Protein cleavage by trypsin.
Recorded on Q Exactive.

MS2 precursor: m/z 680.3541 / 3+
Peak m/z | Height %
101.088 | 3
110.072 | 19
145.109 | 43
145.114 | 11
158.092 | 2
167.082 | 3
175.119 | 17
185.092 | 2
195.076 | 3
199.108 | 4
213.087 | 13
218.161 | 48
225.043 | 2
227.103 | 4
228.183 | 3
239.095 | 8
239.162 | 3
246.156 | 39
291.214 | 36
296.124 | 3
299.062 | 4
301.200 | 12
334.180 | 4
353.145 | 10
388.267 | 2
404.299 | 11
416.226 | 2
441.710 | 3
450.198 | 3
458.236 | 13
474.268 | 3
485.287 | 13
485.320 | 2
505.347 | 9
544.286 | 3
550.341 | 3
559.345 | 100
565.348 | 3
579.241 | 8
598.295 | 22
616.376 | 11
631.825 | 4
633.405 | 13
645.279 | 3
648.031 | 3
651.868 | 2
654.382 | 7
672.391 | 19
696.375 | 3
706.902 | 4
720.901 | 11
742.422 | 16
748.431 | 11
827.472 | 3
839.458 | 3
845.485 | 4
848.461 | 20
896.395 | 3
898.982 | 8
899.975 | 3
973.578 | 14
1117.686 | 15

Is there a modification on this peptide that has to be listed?
Yes (an iTRAQ 4-plex tag on the N-terminus, phosphorylation on S5, an iTRAQ 4-plex tag on K9 and an iTRAQ 4-plex tag on K14).

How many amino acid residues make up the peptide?
A total of 14 residues.

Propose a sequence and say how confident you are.
1. (itraq4)-TPDAS(ph)PEPK(itraq4)DQTLK(itraq4): 0.99

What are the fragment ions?
y1 291.214, y2 404.299, y3 505.347, y4 633.405, y5 748.431, y7 1117.686, y7++ 559.345, y9++ 672.391, b1 246.156, b3 458.236, y4-NH3 616.376, y7-H2O++ 550.341, y10-H3PO4++ 706.902, y11-H3PO4++ 742.422, y13-H3PO4++ 848.461, b5-H3PO4 598.295, a1 218.161, PD-CO internal 185.092, PE-CO internal 199.108, PD internal 213.087, PE internal 227.103, PK(itraq4)D internal 485.287, PK(itraq4)DQTL internal 827.472, cleaved tag 145.109